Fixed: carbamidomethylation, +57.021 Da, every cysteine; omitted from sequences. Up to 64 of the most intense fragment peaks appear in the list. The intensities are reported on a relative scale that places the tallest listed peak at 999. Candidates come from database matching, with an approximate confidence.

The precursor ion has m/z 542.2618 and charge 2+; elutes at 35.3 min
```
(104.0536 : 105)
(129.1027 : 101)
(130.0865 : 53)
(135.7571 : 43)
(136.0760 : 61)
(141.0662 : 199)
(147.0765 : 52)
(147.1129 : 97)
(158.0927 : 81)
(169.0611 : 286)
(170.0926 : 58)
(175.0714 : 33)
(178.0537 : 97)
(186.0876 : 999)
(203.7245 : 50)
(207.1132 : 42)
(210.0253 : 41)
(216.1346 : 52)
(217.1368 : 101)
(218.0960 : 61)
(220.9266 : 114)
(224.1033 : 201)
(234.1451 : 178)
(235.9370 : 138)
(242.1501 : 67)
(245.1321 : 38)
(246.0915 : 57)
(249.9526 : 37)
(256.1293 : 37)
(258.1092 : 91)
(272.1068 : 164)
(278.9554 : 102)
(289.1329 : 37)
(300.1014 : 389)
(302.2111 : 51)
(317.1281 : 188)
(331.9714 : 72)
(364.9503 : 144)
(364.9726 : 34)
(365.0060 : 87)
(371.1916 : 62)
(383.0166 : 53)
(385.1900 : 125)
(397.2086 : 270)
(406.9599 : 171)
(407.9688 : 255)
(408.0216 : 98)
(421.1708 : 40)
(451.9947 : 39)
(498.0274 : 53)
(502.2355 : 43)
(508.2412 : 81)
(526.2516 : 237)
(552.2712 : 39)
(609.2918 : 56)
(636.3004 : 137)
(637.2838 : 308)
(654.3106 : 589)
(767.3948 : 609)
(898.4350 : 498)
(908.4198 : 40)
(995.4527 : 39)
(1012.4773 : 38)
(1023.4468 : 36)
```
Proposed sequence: ANMLQEYSK
How sure: high
Not ruled out: none in contention
PTMs: none
Error: +2.2 ppm
Cleavages seen: 8 of 8
Protein match: Zinc finger protein 148 (ZNF148, Q9UQR1)
Location: 599-607
Taxon: Homo sapiens
Stretches of unproven order: none
Labelled peaks: 104.0536 -> immonium M, 129.1027 -> y1-H2O, 130.0865 -> y1-NH3, 136.0760 -> immonium Y, 147.1129 -> y1, 158.0927 -> a2, 169.0611 -> b2-NH3, 186.0876 -> b2, 216.1346 -> y2-H2O, 217.1368 -> internal ML-CO, 218.0960 -> internal NM-CO, 234.1451 -> y2, 242.1501 -> internal LQ, 245.1321 -> internal ML, 246.0915 -> internal NM, 258.1092 -> internal QE, 289.1329 -> a3, 300.1014 -> b3-NH3, 317.1281 -> b3, 371.1916 -> internal LQE, 397.2086 -> y3, 421.1708 -> internal QEY, 502.2355 -> internal MLQE, 508.2412 -> y4-H2O, 526.2516 -> y4, 636.3004 -> y5-H2O, 637.2838 -> y5-NH3, 654.3106 -> y5, 767.3948 -> y6, 898.4350 -> y7, 995.4527 -> y8-NH3, 1012.4773 -> y8

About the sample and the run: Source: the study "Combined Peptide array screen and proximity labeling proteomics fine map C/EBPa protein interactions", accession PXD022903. Biological source: Homo sapiens. Recorded for this sample: strain: NB4; material: cells; extract: neutravidin pulldown of biotinylated proteins; method: BioID, label-free DDA, Q Exactive HF-X. The protein sample was treated with trypsin for digestion. Spectra were acquired by HCD fragmentation.